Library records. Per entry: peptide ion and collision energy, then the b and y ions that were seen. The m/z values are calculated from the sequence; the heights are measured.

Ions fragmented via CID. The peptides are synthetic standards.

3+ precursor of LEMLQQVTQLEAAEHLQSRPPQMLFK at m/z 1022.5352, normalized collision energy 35
374.174 (60) b_3
407.265 (20) y_3
487.258 (50) b_4
508.789 (10) y_8^2
538.306 (20) y_4
552.305 (10) y_9^2
615.317 (80) b_5
616.334 (50) y_10^2
666.364 (30) y_5
672.876 (30) y_11^2
741.406 (90) y_12^2
743.376 (60) b_6
763.417 (40) y_6
805.927 (40) y_13^2
841.446 (90) y_14^2
842.444 (160) b_7
860.470 (130) y_7
861.430 (110) b_15^2
876.964 (160) y_15^2
917.972 (50) b_16^2
941.486 (500) y_16^2
943.492 (100) b_8
982.001 (130) b_17^2
998.028 (220) y_17^2
1062.057 (140) y_18^2
1071.550 (70) b_9
1103.603 (140) y_9
1112.581 (999) y_19^2
1152.094 (20) b_20^2
1162.115 (230) y_20^2
1184.634 (80) b_10
1200.621 (40) b_21^2
1226.144 (659) y_21^2
1231.662 (50) y_10
1264.650 (30) b_22^2
1290.174 (519) y_22^2
1313.677 (50) b_11
1330.170 (70) b_23^2
1344.746 (40) y_11
1346.716 (240) y_23^2
1384.714 (20) b_12
1386.712 (50) b_24^2
1412.236 (190) y_24^2
1455.751 (10) b_13
1460.246 (30) b_25^2
1476.757 (20) y_25^2
1481.805 (30) y_12
1610.847 (20) y_13

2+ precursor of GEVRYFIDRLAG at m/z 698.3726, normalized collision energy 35
416.262 (150) y_4
442.241 (20) b_4
531.289 (20) y_5
555.806 (10) y_9^2
568.796 (70) b_9^2
605.304 (999) b_5
625.338 (20) b_10^2
644.373 (20) y_6
660.857 (50) b_11^2
669.862 (40) y_11^2
752.373 (20) b_6
791.441 (30) y_7
865.457 (30) b_7
954.504 (70) y_8
980.484 (160) b_8

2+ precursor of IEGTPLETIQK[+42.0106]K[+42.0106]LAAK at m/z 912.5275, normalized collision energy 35
289.187 (80) y_3
300.155 (20) b_3
401.203 (130) b_4
402.271 (170) y_4
498.256 (60) b_5
542.840 (20) y_9^2
572.377 (210) y_5
611.340 (80) b_6
712.430 (889) y_12^2
740.383 (100) b_7
742.482 (270) y_6
762.953 (90) y_13^2
768.438 (40) b_13^2
791.464 (350) y_14^2
803.956 (40) b_14^2
839.475 (50) b_15^2
841.430 (80) b_8
855.985 (80) y_15^2
870.541 (450) y_7
954.514 (60) b_9
983.625 (170) y_8
1082.573 (50) b_10
1084.672 (549) y_9
1213.715 (290) y_10
1252.678 (40) b_11
1326.799 (50) y_11
1422.784 (50) b_12
1423.852 (999) y_12
1535.868 (90) b_13
1581.921 (40) y_14
1606.905 (70) b_14
1677.942 (50) b_15

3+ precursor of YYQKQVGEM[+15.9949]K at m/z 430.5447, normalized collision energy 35
240.610 (10) y_4^2
290.144 (40) y_5^2
292.147 (40) b_4^2
294.148 (70) y_2
327.134 (230) b_2
354.173 (30) y_6^2
356.177 (60) b_5^2
405.711 (140) b_6^2
418.221 (150) y_7^2
423.191 (20) y_3
455.193 (30) b_3
480.212 (519) y_4
482.250 (999) y_8^2
498.743 (40) b_8^2
563.782 (330) y_9^2
572.261 (30) b_9^2
579.281 (120) y_5
583.287 (50) b_4
711.346 (80) b_5

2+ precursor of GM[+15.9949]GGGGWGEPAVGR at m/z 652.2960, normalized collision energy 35
205.064 (10) b_2
232.140 (190) y_2
319.107 (10) b_4
331.209 (50) y_3
376.129 (10) b_5
402.246 (10) y_4
433.150 (30) b_6
493.246 (10) y_10^2
499.299 (999) y_5
550.268 (140) y_12^2
619.229 (190) b_7
623.785 (30) y_13^2
628.341 (120) y_6
676.251 (20) b_8
685.363 (609) y_7
805.293 (310) b_9
871.442 (140) y_8
928.464 (100) y_9
973.383 (40) b_11
985.485 (80) y_10
1042.506 (40) y_11
1072.452 (310) b_12
1099.528 (180) y_12
1129.473 (20) b_13

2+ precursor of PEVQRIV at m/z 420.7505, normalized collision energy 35
227.103 (440) b_2
231.170 (10) y_2
305.669 (210) b_5^2
307.703 (30) y_5^2
326.171 (110) b_3
362.211 (350) b_6^2
372.224 (40) y_6^2
387.271 (90) y_3
454.230 (20) b_4
515.330 (300) y_4
610.331 (50) b_5
614.398 (999) y_5
723.415 (40) b_6
743.441 (190) y_6

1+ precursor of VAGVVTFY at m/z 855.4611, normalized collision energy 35
327.203 (150) b_4
329.150 (70) y_2
426.271 (250) b_5
430.197 (50) y_3
527.319 (140) b_6
529.266 (160) y_4
628.334 (60) y_5
674.387 (999) b_7
685.356 (50) y_6

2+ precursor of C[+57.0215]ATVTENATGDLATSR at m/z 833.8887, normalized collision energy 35
262.151 (38) y_2
333.123 (102) b_3
363.199 (230) y_3
432.191 (51) b_4
434.236 (230) y_4
446.230 (26) y_9^2
533.239 (64) b_5
547.320 (230) y_5
618.297 (38) y_12^2
662.281 (243) b_6
718.355 (640) y_14^2
719.368 (666) y_7
753.873 (38) y_15^2
776.324 (115) b_7
820.416 (615) y_8
847.361 (90) b_8
891.453 (359) y_9
948.409 (115) b_9
1005.431 (589) b_10
1120.458 (115) b_11
1134.539 (410) y_11
1233.542 (141) b_12
1235.586 (999) y_12
1304.579 (154) b_13
1334.655 (179) y_13
1405.626 (51) b_14
1435.702 (154) y_14
1492.658 (26) b_15

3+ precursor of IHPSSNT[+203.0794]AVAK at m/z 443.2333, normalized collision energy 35
126.079 (480) b_2^2
147.113 (20) y_1
218.150 (160) y_2
251.150 (999) b_2
317.218 (60) y_3
318.659 (50) b_6^2
348.203 (10) b_3
388.255 (50) y_4
403.716 (20) y_6^2
435.235 (70) b_4
470.722 (30) b_7^2
490.748 (20) y_8^2
506.241 (60) b_8^2
522.267 (90) b_5
539.275 (250) y_9^2
555.775 (420) b_9^2
591.293 (70) b_10^2
607.804 (20) y_10^2
636.310 (10) b_6
692.383 (30) y_5

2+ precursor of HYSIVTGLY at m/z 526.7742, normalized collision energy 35
182.081 (320) y_1
295.165 (50) y_2
352.187 (50) y_3
379.695 (70) b_7^2
436.237 (999) b_8^2
453.234 (130) y_4
501.246 (20) b_4
552.303 (20) y_5
600.314 (160) b_5
701.362 (70) b_6
758.383 (270) b_7
871.467 (769) b_8